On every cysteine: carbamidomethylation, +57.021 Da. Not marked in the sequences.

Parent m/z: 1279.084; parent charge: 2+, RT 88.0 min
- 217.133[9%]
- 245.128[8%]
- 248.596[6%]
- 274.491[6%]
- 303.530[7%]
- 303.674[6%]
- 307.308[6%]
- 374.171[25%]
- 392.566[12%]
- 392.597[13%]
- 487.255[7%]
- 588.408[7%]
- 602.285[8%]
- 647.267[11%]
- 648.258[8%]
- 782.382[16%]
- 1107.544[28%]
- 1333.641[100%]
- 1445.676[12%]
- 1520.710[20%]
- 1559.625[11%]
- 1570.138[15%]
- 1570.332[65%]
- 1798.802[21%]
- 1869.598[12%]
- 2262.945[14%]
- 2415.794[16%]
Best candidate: TGDPFEIDYWPEPLDVTMEFR
Chance of being right: 0.60
Assigned peaks:
- 217.133[9%] "?"
- 245.128[8%] "?"
- 248.596[6%] "?"
- 274.491[6%] "?"
- 303.530[7%] "?"
- 303.674[6%] "?"
- 307.308[6%] "?"
- 374.171[25%] "int. PFE"
- 392.566[12%] "?"
- 392.597[13%] "?"
- 487.255[7%] "int. PFEI"
- 588.408[7%] "?"
- 602.285[8%] "int. PFEID"
- 647.267[11%] "b6"
- 648.258[8%] "?"
- 782.382[16%] "y6"
- 1107.544[28%] "y9"
- 1333.641[100%] "y11"
- 1445.676[12%] "?"
- 1520.710[20%] "?"
- 1559.625[11%] "?"
- 1570.138[15%] "?"
- 1570.332[65%] "?"
- 1798.802[21%] "?"
- 1869.598[12%] "?"
- 2262.945[14%] "?"
- 2415.794[16%] "?"

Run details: Organism: Schistosoma mansoni. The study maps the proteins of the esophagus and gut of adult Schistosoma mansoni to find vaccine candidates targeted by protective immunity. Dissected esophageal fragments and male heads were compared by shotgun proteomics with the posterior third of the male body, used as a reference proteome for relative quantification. Conditions of this sample: material: esophageal fragment; time: adult, 45 days after mouse infection. The peptides result from digestion with trypsin.